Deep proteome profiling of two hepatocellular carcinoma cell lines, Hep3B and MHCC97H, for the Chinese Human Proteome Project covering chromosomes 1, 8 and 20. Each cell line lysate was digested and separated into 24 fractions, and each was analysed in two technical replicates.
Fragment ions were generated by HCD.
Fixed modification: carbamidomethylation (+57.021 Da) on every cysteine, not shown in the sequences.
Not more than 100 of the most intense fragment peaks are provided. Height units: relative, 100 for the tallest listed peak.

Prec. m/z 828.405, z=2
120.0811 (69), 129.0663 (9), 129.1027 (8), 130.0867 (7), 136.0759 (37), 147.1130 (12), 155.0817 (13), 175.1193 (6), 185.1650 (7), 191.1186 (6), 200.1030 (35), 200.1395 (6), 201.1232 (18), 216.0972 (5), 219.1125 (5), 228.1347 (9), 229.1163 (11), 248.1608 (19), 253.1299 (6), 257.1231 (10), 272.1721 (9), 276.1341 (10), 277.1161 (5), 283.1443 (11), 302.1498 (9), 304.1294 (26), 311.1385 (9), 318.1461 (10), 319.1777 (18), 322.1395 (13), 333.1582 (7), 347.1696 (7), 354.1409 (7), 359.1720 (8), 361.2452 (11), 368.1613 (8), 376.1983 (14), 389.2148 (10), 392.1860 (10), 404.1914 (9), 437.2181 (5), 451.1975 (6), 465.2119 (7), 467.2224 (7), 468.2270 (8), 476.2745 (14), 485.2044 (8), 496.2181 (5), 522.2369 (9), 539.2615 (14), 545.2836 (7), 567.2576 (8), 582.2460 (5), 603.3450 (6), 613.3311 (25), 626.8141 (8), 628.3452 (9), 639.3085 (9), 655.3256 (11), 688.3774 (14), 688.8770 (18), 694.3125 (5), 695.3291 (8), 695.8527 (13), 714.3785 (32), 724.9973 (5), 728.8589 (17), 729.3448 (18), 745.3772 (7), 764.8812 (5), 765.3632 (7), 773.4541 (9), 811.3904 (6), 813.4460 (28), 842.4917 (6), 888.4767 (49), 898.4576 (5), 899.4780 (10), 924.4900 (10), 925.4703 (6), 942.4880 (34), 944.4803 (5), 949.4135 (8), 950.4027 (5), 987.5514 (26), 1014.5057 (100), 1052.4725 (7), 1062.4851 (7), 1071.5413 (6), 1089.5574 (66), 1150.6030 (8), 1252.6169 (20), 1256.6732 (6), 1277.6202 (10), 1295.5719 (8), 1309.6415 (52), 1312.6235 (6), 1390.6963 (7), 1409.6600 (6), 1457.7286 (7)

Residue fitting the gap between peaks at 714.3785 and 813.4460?
Spacing 99.0675 -> valine (V), residue mass 99.0684.

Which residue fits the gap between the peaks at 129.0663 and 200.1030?
The difference is 71.0367, which corresponds to alanine (A), residue mass 71.0371.

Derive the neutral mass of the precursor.
In daltons, 1654.795, from (m/z − 1.00728) × 2.

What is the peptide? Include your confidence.
AGAFGYFEVTHDITK
Confidence: 0.99
Next best: none found

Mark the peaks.
immonium F 120.0811, b2 129.0663, y1-H2O 129.1027, y1-NH3 130.0867, immonium Y 136.0759, y1 147.1130, internal AF-CO 191.1186, b3 200.1030, internal VT 201.1232, internal AF 219.1125, internal EV 229.1163, y2 248.1608, internal GAF 276.1341, internal FE 277.1161, internal YF-CO 283.1443, internal YF 311.1385, a4 319.1777, internal GAFG 333.1582, b4 347.1696, internal THD 354.1409, y3 361.2452, internal FGY 368.1613, a5 376.1983, b5 404.1914, internal EVTH 467.2224, y4 476.2745, a6 539.2615, y9++ 545.2836, b6 567.2576, y5 613.3311, y10++ 626.8141, y11++ 655.3256, y6 714.3785, y12++ 728.8589, y7 813.4460, y8-NH3 925.4703, y8 942.4880, y9-H2O 1071.5413, y9 1089.5574, y10 1252.6169, b12 1295.5719, y11 1309.6415

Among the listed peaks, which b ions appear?
b2, b3, b4, b5, b6 and b12.